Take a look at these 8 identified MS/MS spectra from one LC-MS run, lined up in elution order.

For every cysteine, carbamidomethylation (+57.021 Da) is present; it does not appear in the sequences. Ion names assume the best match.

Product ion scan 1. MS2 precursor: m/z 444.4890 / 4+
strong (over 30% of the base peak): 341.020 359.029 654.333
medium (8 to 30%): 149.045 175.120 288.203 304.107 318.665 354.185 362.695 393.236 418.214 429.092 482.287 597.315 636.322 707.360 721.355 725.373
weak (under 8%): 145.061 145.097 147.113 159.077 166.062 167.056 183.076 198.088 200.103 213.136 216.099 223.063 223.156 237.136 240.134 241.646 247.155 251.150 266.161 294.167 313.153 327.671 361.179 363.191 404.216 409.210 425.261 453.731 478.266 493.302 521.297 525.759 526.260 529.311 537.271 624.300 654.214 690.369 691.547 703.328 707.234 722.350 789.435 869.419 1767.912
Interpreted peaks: y1 at 147.113 | y3 at 409.210 | y4 at 537.271 | y5 at 624.300 | y6 at 721.355 | y6²⁺ at 361.179 | b2 at 237.136 | b3 at 393.236 | b7 at 789.435
Putative IDs:
1. VHRVPAEHKPSQFDK, probable, 90%
Formula: C79H123N25O22
Likely interfering peptide: HRQVDAQAGSAGDGHLR, charge 4, m/z 444.47; its peaks: y1 at 175.120 | y2 at 288.203 | b2 at 294.167 | y3 at 425.261 | y4 at 482.287 | b4 at 521.297 | y5 at 597.315 | b5 at 636.322 | y6 at 654.333 | b6 at 707.360 | y7 at 725.373 | y9 at 869.419

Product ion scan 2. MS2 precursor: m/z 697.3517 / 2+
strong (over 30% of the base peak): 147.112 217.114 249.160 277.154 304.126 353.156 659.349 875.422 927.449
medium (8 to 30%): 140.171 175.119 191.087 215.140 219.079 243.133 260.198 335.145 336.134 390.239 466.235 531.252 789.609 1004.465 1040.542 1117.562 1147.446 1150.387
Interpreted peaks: y1 at 147.112 | y6 at 659.349 | y8 at 875.422 | y9 at 1004.465 | b2 at 277.154 | b3 at 390.239 | a2 at 249.160 | int LE-CO at 215.140 | int LE at 243.133
Putative IDs:
1. IYLETDPSGRDK, probable, 90%
Formula: C60H96N16O22

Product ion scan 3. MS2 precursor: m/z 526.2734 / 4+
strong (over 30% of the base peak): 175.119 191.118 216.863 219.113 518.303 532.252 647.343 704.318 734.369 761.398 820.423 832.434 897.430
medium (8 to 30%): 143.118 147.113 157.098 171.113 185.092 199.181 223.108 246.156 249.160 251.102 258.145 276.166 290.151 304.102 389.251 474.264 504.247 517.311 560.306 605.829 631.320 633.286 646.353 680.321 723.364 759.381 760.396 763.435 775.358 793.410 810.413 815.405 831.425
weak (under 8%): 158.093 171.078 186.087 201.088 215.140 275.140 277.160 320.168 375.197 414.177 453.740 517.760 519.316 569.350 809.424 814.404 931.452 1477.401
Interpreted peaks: y1 at 175.119 | y2 at 246.156 | y3 at 375.197 | y4 at 504.247 | y5 at 633.286 | y6 at 704.318 | b5 at 569.350 | y1-NH3 at 158.093 | b5-H2O²⁺ at 276.166 | b11-H2O²⁺ at 605.829
Putative IDs:
1. LRGIEQAVHSHAVAEEEAR, probable, 90%
Formula: C88H144N30O30
Likely interfering peptide: AFANEQLTR, charge 2, m/z 525.27; its peaks: b2 at 219.113 | b3 at 290.151 | y3 at 389.251 | y4 at 517.311 | y5 at 646.353 | y6 at 760.396

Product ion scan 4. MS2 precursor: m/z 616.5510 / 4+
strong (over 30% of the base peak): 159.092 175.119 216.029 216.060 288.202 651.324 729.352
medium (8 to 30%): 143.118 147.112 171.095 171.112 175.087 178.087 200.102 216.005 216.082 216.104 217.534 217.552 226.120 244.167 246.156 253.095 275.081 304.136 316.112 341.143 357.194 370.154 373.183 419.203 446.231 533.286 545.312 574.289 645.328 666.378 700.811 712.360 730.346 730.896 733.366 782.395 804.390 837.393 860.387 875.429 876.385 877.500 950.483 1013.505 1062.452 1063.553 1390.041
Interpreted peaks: y1 at 175.119 | y2 at 246.156 | y4 at 446.231 | y5 at 574.289 | y6 at 645.328 | y7 at 782.395 | y12²⁺ at 700.811 | b5 at 651.324 | b6 at 837.393 | b6²⁺ at 419.203 | b7 at 950.483 | b8 at 1063.553 | y3-H2O at 357.194 | int PQD at 341.143 | immonium W at 159.092
Putative IDs:
1. DEIRHWILPQDYDHAQAEAR, confident, 99%
Formula: C108H159N33O34

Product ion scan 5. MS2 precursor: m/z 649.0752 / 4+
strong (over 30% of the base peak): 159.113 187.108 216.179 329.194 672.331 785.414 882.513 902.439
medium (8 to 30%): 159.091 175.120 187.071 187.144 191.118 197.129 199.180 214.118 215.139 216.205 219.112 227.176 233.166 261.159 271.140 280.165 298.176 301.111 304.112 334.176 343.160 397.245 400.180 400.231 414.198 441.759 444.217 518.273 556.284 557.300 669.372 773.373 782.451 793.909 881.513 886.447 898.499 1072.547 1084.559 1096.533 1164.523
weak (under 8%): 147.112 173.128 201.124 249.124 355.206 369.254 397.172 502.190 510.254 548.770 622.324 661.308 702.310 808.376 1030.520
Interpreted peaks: y1 at 147.112 | y3 at 355.206 | y4 at 518.273 | y8 at 902.439 | y9 at 1030.520 | y14²⁺ at 793.909 | b2 at 187.108 | b3 at 334.176 | y2-NH3 at 201.124 | b5-H2O at 444.217 | b7-H2O at 702.310 | b17-NH3²⁺ at 886.447 | a2 at 159.113 | int LND at 343.160
Putative IDs:
1. SVFAGEETSVTLNDLKPATDYHAK, probable, 90%
Formula: C114H177N29O40
Likely interfering peptide: VNGELLDLDPGR, charge 2, m/z 649.34; its peaks: y1 at 175.120 | b2 at 214.118 | b3 at 271.140 | y3 at 329.194 | b4 at 400.180 | y5 at 557.300 | y6 at 672.331 | y7 at 785.414 | y8 at 898.499 | y10 at 1084.559

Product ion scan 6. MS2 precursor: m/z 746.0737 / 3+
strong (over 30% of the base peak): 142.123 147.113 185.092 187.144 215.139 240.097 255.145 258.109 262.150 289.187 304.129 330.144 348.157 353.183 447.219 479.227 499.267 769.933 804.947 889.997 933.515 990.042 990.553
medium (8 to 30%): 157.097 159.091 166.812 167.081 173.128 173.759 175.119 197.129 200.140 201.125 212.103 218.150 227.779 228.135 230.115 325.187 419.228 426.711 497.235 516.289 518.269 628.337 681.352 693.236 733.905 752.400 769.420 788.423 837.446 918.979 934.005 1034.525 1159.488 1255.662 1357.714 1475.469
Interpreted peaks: y1 at 175.119 | y2 at 262.150 | y13²⁺ at 733.905 | y14²⁺ at 769.420 | y15²⁺ at 804.947 | y17²⁺ at 889.997 | y18²⁺ at 933.515 | y19²⁺ at 990.042 | b2 at 258.109 | b6 at 628.337 | b2-H2O at 240.097 | b3-H2O at 353.183 | b5-H2O at 497.235 | b7-H2O at 681.352 | b8-H2O at 752.400 | a2 at 230.115
Putative IDs:
1. EQLSGLAAISPLAQVNRPESR, probable, 90%
Formula: C95H162N30O32

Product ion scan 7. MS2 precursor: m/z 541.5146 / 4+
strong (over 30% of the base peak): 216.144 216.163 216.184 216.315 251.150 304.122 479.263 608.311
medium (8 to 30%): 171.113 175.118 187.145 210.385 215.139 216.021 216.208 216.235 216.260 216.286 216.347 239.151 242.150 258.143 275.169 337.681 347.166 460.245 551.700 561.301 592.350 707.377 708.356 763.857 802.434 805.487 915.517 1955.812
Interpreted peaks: y2 at 275.169 | y4 at 479.263 | y5 at 592.350 | y10²⁺ at 608.311 | b2 at 251.150 | y2-NH3 at 258.143 | int AIG at 242.150
Putative IDs:
1. IHCLEGTHEFFEAIGFQK, probable, 90%
Formula: C99H143N25O28S

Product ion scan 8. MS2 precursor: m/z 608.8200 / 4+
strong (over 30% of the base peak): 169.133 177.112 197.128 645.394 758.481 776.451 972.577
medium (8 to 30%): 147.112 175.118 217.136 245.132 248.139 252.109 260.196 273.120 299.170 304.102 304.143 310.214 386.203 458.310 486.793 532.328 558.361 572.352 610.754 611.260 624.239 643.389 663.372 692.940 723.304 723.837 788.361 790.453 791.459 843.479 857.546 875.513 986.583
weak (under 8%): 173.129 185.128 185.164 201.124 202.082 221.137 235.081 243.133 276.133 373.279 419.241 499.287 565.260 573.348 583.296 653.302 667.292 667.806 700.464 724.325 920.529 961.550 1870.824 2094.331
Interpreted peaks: y1 at 147.112 | y2 at 260.196 | y3 at 373.279 | y5 at 558.361 | y6 at 645.394 | y7 at 758.481 | y8 at 857.546 | y9 at 986.583 | b2 at 252.109 | b5 at 624.239 | b6 at 723.304 | b10²⁺ at 610.754 | b11²⁺ at 667.292 | b12²⁺ at 723.837 | b13²⁺ at 788.361 | b2-NH3 at 235.081 | int SNA at 273.120 | int NAL at 299.170 | int LSNA at 386.203 | b10²⁺ iso1 at 611.260
Putative IDs:
1. NHNEEVVTHCIIEVLSNALLK, confident, 99%
Formula: C105H174N30O34S

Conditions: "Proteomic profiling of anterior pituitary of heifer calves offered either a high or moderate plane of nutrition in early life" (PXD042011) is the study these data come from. Sampled organism(s): Bos taurus. Experimental condition: material: anterior pituitary; time: 21 weeks of age. enzyme=trypsin. Acquisition: HCD on Q Exactive HF.